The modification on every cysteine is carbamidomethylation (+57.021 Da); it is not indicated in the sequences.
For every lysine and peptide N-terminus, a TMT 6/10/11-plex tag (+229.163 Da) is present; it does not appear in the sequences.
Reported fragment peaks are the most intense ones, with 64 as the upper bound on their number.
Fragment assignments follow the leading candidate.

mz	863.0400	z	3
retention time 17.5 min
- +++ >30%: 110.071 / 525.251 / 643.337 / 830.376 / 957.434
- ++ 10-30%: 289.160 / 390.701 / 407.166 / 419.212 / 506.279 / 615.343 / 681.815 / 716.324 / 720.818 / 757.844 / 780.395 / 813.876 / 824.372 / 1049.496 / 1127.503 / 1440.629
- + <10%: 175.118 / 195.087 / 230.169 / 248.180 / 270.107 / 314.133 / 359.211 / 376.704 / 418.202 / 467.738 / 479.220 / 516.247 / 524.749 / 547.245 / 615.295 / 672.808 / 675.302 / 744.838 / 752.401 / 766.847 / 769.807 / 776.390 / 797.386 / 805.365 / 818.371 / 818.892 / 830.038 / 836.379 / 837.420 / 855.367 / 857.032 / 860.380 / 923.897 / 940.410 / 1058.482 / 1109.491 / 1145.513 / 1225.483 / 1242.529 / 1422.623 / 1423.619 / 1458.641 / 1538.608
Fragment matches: 175.118 -> y1; 289.160 -> y2; 418.202 -> y3; 547.245 -> y4; 675.302 -> y5; 860.380 -> y7; 957.434 -> y8; 479.220 -> y8++; 1058.482 -> y9; 1225.483 -> y10; 1538.608 -> y13; 769.807 -> y13++; 359.211 -> b1; 506.279 -> b2; 643.337 -> b3; 780.395 -> b4; 390.701 -> b4++; 837.420 -> b5; 419.212 -> b5++; 467.738 -> b6++; 1049.496 -> b7; 525.251 -> b7++; 681.815 -> b10++; 940.410 -> y8-NH3; 1127.503 -> y10-H3PO4; 1242.529 -> y11-H3PO4; 1440.629 -> y13-H3PO4; 720.818 -> y13-H3PO4++; 923.897 -> y17-H3PO4++; 516.247 -> b7-H2O++; 615.295 -> b9-H2O++; 672.808 -> b10-H2O++; 716.324 -> b11-H3PO4++; 766.847 -> b12-H3PO4++; 615.343 -> a3; 752.401 -> a4; 830.376 -> p-H3PO4+++; 857.032 -> p-H2O+++; 195.087 -> internal HG; 270.107 -> internal GPD; 314.133 -> internal DPT; 407.166 -> internal HGPD; 110.071 -> Imm-H; 230.169 -> tag ion
Proposed sequence: EFHHGPDPTDS(+79.97)TPGQQEENR (0.65); alternatively EFHHGPDPT(+79.97)DSTPGQQEENR (0.30)
These differ only in where the modification sits.
Source protein: Endoplasmic reticulum protein 44 (erp44, Q6P3G9)
Protein positions: 359-378
Taxon: Danio rerio

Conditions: The sample analysed here came from Danio rerio. Recorded for this sample: material: liver; extract: IMAC phosphopeptide enrichment; tmt mix: wild type and elovl6 knockout livers. Digestion enzyme: trypsin. Measured on Q Exactive Plus (HCD).